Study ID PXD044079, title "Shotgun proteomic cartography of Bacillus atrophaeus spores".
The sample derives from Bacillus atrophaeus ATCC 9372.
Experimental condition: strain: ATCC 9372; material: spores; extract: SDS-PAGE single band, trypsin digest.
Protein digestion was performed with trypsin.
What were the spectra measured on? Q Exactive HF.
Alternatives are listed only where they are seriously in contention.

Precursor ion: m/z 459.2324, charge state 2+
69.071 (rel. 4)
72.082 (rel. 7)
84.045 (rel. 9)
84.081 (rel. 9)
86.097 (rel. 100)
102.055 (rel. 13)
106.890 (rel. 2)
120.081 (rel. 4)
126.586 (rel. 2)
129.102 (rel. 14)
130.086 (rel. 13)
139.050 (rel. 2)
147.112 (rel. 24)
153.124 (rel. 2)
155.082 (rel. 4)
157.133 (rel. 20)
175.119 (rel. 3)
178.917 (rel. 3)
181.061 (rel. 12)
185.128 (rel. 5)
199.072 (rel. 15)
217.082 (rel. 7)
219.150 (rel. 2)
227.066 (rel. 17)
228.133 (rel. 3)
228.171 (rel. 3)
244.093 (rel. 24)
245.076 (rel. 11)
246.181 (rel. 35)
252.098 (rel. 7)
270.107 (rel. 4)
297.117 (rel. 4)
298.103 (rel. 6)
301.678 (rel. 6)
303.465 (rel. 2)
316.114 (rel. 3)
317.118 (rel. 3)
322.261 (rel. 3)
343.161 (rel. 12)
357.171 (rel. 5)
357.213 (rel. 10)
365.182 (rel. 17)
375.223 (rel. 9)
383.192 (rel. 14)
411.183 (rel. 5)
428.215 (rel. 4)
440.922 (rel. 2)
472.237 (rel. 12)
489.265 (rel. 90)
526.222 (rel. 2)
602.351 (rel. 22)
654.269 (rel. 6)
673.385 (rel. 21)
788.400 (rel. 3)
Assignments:
147.112	y1 +K
246.181	y2 +V
375.223	y3 +E
489.265	y4 +N
602.351	y5 +I
301.678	y5^2+
673.385	y6 +A
245.076	b2 +ED
316.114	b3 +A
129.102	y1-H2O
130.086	y1-NH3
228.171	y2-H2O
357.213	y3-H2O
472.237	y4-NH3
227.066	b2-H2O
298.103	b3-H2O
411.183	b4-H2O
654.269	b6-H2O
102.055	a1
217.082	a2
157.133	AI-CO internal
185.128	AI internal
228.133	IN internal
244.093	NE internal
343.161	NEV internal
428.215	AINE internal
72.082	Imm-V
84.045	Imm-E-H2O
84.081	Imm-K-NH3
86.097	Imm-L/I
Suggested sequence: EDAINEVK (0.99)
Modified residues: none
Molecular formula: C38H64N10O16
Theoretical neutral mass: 916.4502 Da
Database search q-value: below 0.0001
Protein: Polyribonucleotide nucleotidyltransferase (pnp, A0ABM5LWP3)
Protein positions: 267-274
Protein's organism: Bacillus atrophaeus